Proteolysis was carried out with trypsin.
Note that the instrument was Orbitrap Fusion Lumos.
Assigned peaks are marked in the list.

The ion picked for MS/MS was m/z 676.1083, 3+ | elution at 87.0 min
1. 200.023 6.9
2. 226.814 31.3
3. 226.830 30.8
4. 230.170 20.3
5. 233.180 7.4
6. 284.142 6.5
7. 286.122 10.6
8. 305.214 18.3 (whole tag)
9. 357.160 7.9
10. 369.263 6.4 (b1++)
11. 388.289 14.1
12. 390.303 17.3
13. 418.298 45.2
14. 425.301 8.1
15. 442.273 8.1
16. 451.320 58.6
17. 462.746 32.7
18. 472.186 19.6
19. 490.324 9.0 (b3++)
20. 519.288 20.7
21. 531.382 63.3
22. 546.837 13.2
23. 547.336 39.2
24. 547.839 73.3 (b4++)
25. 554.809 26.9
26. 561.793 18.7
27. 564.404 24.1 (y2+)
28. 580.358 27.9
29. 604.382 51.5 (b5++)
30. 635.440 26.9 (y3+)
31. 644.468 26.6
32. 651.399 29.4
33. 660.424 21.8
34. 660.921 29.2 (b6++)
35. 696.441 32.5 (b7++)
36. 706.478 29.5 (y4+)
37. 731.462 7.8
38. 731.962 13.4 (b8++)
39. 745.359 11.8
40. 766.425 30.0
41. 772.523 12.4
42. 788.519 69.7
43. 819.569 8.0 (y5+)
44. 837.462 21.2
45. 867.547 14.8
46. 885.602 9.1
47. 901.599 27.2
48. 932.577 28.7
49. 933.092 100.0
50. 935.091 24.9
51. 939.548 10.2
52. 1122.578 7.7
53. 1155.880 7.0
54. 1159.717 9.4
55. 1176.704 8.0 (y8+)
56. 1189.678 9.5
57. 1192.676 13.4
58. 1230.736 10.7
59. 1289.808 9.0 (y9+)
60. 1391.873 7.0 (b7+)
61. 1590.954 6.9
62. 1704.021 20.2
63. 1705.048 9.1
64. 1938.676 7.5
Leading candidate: (+304.21)-K(+304.21)LEDLLAAK(+304.21)L - high, 99%
Modified residues: a TMTpro tag on the N-terminus, a TMTpro tag on K1 and a TMTpro tag on K9
Calculated mass: 2025.3019 Da
Backbone bonds with an ion: 8 of 9
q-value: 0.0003
Stretches of unproven order: K9-L10